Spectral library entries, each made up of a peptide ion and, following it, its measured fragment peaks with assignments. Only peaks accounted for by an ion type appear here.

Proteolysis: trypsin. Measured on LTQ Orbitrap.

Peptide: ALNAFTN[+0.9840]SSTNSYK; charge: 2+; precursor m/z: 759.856
120.080 15 immonium F
129.102 8 y1-H2O
136.075 9 immonium Y
147.113 7 y1
157.133 64 a2
158.092 19 int NA-CO
185.128 31 b2
186.087 17 int NA
228.133 14 int LN
299.170 77 b3
310.176 11 y2
342.214 9 a4
370.211 28 b4
397.211 17 y3
511.251 16 y4
612.292 10 y5
699.325 18 y6
786.357 46 y7
901.392 50 y8
985.412 17 y9-NH3
1002.435 100 y9
1131.495 12 y10-H2O
1149.513 75 y10
1220.557 28 y11
1317.557 9 y12-NH3
1334.608 17 y12
Match confidence: very strong